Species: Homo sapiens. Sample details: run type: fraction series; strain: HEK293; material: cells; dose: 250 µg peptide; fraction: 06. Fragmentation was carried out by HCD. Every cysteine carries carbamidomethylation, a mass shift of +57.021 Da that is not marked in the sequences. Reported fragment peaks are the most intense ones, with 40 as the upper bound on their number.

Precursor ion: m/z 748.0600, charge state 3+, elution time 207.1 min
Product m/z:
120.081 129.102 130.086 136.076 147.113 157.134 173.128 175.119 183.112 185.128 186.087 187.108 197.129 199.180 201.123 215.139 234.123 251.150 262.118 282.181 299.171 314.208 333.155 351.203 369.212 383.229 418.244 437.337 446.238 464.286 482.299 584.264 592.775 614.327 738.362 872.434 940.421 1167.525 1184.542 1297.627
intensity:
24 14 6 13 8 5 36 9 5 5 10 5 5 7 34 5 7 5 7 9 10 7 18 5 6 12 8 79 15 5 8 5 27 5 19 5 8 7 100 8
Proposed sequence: SLLSVIANFIPFSDHNQSPR
Assignment confidence: 90%
Mods: none
Mass error: +1.8 ppm
From protein: DNA-directed RNA polymerase I subunit RPA2 (POLR1B, Q9H9Y6)
Location: 665-684
Taxon: Homo sapiens
Order taken from the database: S1-L2, S4-F9, P11-F12, S13-D14, H15-P19
Peak identities: 175.119 is y1, 738.362 is y6, 940.421 is y8, 1184.542 is y10, 592.775 is y10^2, 1297.627 is y11, 201.123 is b2, 314.208 is b3, 1167.525 is y10-NH3, 584.264 is y10-NH3^2, 183.112 is b2-H2O, 383.229 is b4-H2O, 482.299 is b5-H2O, 173.128 is a2, 157.134 is int(IA-CO), 185.128 is int(IA), 186.087 is int(AN), 187.108 is int(SV), 234.123 is int(NF-CO), 262.118 is int(NF), 299.171 is int(IAN), 333.155 is int(ANF), 446.238 is int(IANF), 120.081 is immonium F